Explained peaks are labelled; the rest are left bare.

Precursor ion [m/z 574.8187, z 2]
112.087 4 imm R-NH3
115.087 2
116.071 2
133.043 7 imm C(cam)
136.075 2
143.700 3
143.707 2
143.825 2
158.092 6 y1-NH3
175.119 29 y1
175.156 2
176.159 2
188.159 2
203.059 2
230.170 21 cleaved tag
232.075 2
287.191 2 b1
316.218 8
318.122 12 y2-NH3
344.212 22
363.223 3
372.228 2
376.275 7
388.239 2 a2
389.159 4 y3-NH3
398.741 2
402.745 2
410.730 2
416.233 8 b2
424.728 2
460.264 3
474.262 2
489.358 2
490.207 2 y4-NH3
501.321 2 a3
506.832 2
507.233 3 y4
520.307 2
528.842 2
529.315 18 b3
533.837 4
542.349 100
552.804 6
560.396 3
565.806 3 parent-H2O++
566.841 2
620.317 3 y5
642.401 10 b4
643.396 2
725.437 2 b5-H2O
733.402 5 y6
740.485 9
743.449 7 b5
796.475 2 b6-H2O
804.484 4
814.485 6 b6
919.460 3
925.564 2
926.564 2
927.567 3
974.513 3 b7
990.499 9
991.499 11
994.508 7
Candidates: {"(tmt)-GELITAC(cam)R": "very strong"}
Modifications: a TMT 6/10/11-plex tag on the N-terminus and carbamidomethylation on C7 | Calculated monoisotopic mass: 1147.6222 Da | Explained intensity: 39% | Bond coverage: 7 of 7 | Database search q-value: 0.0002 | Neutral mass: 1147.623 Da

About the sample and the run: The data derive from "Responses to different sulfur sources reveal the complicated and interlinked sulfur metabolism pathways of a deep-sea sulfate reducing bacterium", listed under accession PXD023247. The sample was sourced from Oceanidesulfovibrio marinus. A sulfate-reducing bacterium isolated from deep-sea cold seep sediment was grown in sulfate-reducing medium with different added sulfur sources (sulfate, thiosulfate, sulfite, sulfide) or incubated in situ at a cold seep versus the laboratory, and its proteome was compared by TMT-labelled quantitative proteomics. The runs are high-pH reverse-phase fractions of a pooled TMT-labelled peptide mixture. Cleavage enzyme: trypsin. Recorded with HCD fragmentation (instrument: Q Exactive Plus).